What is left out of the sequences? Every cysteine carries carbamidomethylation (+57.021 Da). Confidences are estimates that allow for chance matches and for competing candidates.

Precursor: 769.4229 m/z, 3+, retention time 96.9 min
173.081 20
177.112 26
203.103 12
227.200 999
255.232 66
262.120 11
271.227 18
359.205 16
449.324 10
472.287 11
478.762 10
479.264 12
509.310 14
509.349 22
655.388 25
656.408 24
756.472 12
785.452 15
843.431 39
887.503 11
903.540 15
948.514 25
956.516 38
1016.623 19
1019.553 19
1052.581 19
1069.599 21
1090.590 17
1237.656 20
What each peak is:
y2: 203.103
y3: 359.205
y4: 472.287
b9^2+: 478.762
b9^2+ iso1: 479.264
y6: 656.408
y7: 785.452
b8: 843.431
y8: 948.514
b9: 956.516
y9: 1019.553
b19^2+: 1052.581
b10: 1069.599
y10: 1090.590
y11: 1237.656
Likeliest peptide: SRSVEVANIIFAAYEAIIRSP
Confidence: secure, 99%
Runners-up: -
PTMs: none
Formula: C104H168N28O31
Calculated mass: 2305.2430 Da
Precursor error: +1.7 ppm
Source protein: AP complex subunit beta (AP-1-2beta, Q24253)
Precursor neutral mass: 2305.247 Da

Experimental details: This one is from Drosophila melanogaster. Conditions of this sample: material: ovary; genotype: transgenic Zucchini-TurboID; treatment: bait: Zucchini-TurboID; extract: streptavidin-enriched biotinylated peptides. Digestion enzyme: trypsin. Instrument used: Orbitrap Eclipse. Fragmentation used: HCD.